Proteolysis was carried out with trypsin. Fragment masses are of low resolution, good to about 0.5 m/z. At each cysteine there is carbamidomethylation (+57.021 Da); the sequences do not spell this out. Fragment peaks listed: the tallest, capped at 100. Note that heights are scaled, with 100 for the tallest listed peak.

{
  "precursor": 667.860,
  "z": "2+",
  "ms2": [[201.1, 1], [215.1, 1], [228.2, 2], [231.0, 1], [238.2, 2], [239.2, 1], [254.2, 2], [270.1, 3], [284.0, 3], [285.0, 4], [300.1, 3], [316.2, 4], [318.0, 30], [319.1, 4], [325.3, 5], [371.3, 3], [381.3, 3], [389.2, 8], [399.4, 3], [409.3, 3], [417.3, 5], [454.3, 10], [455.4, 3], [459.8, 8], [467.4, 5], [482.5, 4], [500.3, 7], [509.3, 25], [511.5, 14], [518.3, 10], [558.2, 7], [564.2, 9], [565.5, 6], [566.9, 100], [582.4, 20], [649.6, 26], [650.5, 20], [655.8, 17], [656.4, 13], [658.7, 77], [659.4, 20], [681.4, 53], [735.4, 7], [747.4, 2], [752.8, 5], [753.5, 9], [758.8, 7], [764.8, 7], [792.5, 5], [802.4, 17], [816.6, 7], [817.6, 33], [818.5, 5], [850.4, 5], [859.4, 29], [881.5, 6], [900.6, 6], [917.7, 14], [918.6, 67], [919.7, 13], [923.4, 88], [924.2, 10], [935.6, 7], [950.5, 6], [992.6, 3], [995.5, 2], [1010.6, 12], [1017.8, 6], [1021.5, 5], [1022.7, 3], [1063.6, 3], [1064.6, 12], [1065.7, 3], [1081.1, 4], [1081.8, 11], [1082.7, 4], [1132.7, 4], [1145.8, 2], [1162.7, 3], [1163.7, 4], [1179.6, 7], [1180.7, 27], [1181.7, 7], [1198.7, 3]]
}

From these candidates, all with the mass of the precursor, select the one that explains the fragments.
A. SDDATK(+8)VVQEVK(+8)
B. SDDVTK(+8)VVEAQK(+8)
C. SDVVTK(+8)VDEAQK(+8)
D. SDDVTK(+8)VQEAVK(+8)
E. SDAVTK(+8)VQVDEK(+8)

D

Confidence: firm
Assigned peaks: 254.2 is y2, 300.1 is b3-H2O, 318.0 is b3, 325.3 is y3, 389.2 is a4, 409.3 is y7²⁺, 417.3 is b4, 454.3 is y4, 455.4 is y4 13C, 459.8 is y8²⁺, 509.3 is y9²⁺, 518.3 is b5, 564.2 is y5-H2O, 566.9 is y10²⁺, 582.4 is y5, 658.7 is prec-H2O²⁺, 681.4 is y6, 735.4 is b7-H2O, 753.5 is b7, 817.6 is y7, 818.5 is y7 13C, 881.5 is b8, 900.6 is y8-H2O, 918.6 is y8, 919.7 is y8 13C, 992.6 is b9-H2O, 1010.6 is b9, 1017.8 is y9, 1063.6 is b10-H2O, 1064.6 is b10-NH3, 1065.7 is b10-NH3 13C, 1081.8 is b10, 1082.7 is b10 13C, 1132.7 is y10, 1162.7 is b11-H2O, 1163.7 is b11-NH3, 1180.7 is b11, 1181.7 is b11 13C